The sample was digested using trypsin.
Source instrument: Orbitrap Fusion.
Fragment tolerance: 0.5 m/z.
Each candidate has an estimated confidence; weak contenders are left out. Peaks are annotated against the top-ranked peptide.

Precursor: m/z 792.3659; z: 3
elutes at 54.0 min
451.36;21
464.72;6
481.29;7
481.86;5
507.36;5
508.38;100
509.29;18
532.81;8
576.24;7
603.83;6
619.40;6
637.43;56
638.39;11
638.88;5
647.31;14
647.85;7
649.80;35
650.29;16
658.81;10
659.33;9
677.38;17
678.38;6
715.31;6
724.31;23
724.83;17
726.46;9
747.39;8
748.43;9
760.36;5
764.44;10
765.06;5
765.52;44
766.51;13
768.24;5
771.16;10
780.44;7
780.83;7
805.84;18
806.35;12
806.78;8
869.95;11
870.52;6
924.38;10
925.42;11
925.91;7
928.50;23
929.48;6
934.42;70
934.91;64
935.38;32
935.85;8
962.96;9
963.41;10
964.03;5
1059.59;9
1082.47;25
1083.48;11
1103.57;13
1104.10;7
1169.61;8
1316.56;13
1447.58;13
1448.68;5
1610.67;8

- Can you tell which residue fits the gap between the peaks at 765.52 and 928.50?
  The gap amounts to 162.98; the matching residue is tyrosine (Y) at residue mass 163.06.

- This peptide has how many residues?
  16 amino acid residues.

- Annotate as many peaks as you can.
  {"y(1)": 451.36, "y(5)^2+": 464.72, "y(2)": 508.38, "y(2) 13C": 509.29, "b(8)-H2O^2+": 532.81, "b(9)-H2O^2+": 576.24, "y(7)^2+": 603.83, "y(3)-H2O": 619.40, "y(3)": 637.43, "y(3) 13C": 638.39, "y(8)^2+": 647.31, "b(10)-H2O^2+": 649.80, "b(10)^2+": 658.81, "b(4)": 677.38, "b(4) 13C": 678.38, "b(11)-H2O^2+": 715.31, "b(11)^2+": 724.31, "y(10)^2+": 726.46, "y(4)-H2O or b(5)-NH3": 747.39, "y(4)-NH3": 748.43, "b(5)": 764.44, "y(4)": 765.52, "y(4) 13C": 766.51, "b(12)^2+": 805.84, "b(13)^2+": 869.95, "b(6)": 924.38, "b(14)-H2O^2+": 925.42, "y(5)": 928.50, "y(5) 13C": 929.48, "b(14)^2+": 934.42, "b(15)^2+": 962.96, "y(6)": 1059.59, "b(8)": 1082.47, "b(8) 13C": 1083.48, "b(9)": 1169.61, "b(10)": 1316.56, "b(11)": 1447.58, "b(11) 13C": 1448.68, "b(12)": 1610.67}

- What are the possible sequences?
  [+304.2071]-ADGESC[+57.0215]SASM[+15.9949]MYQEGK[+304.2071], confident, 99%